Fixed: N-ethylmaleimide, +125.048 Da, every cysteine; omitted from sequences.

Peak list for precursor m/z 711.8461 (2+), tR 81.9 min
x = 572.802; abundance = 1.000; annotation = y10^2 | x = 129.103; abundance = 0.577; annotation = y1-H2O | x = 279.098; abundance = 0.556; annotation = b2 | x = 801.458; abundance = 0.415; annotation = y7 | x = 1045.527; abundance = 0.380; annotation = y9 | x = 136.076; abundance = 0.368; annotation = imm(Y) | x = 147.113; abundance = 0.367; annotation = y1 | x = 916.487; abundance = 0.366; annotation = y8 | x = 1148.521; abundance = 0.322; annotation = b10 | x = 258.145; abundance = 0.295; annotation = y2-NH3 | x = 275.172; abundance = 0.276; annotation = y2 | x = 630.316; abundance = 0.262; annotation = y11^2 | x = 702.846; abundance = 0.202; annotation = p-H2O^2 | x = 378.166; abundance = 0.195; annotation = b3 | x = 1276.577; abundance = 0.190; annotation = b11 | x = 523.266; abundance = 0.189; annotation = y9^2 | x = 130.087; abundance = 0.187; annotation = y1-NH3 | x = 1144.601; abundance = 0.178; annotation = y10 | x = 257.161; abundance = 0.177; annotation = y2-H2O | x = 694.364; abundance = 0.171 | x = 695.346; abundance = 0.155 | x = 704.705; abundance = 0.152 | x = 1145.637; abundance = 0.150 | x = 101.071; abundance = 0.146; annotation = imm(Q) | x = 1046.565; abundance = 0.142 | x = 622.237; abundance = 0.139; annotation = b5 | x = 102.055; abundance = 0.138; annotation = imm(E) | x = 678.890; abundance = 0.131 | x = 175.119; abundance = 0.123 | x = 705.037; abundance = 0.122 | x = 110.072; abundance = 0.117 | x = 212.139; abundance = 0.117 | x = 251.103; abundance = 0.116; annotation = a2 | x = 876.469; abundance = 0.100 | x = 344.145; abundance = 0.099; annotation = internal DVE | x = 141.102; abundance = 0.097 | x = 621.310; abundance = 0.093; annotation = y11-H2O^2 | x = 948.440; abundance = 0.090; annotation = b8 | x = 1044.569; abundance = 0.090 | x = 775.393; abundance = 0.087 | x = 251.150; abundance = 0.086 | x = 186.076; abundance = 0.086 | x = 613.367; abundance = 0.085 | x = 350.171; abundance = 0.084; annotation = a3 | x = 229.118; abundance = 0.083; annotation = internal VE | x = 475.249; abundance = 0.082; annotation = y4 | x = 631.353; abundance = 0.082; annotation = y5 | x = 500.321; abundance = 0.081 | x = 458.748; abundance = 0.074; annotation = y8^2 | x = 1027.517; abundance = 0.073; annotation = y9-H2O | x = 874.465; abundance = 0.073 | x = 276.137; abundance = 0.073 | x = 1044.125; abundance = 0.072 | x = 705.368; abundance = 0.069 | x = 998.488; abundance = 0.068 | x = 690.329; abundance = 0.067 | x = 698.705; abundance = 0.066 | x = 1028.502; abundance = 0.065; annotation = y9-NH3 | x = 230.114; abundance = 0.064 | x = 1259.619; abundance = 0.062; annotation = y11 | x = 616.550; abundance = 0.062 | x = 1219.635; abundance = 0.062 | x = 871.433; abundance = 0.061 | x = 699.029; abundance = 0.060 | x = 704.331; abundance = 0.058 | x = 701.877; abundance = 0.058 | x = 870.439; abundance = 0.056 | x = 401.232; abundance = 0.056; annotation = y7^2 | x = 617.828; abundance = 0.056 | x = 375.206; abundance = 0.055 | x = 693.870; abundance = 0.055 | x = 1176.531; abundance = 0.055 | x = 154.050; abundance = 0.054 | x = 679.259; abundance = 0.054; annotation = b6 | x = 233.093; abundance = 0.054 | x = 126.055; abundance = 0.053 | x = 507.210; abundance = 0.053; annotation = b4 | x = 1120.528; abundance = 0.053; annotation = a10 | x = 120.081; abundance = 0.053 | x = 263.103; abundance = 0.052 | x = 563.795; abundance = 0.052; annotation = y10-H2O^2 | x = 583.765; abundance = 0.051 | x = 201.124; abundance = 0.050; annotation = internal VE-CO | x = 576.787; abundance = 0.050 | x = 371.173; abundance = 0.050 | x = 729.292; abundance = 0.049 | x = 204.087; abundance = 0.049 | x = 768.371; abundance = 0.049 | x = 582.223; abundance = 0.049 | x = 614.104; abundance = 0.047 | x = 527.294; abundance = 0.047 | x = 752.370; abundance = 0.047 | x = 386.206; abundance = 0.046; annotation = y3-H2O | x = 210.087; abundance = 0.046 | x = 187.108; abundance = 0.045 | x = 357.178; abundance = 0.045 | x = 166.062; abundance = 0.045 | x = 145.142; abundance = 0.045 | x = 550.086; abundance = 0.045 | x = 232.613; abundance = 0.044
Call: YDVEDGLRAEQK (high, 99%)
PTMs: none | Elemental formula: C60H95N17O23 | Theoretical neutral mass: 1421.6787 Da | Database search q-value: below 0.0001 | Neutral mass: 1421.678 Da

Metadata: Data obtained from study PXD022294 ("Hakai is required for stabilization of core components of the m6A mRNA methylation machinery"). Source species: Drosophila melanogaster. The sample: strain: S2R+; material: cells; genotype: control knockdown (lacZ dsRNA). Protease used: trypsin. Recorded with HCD fragmentation (instrument: Q Exactive Plus).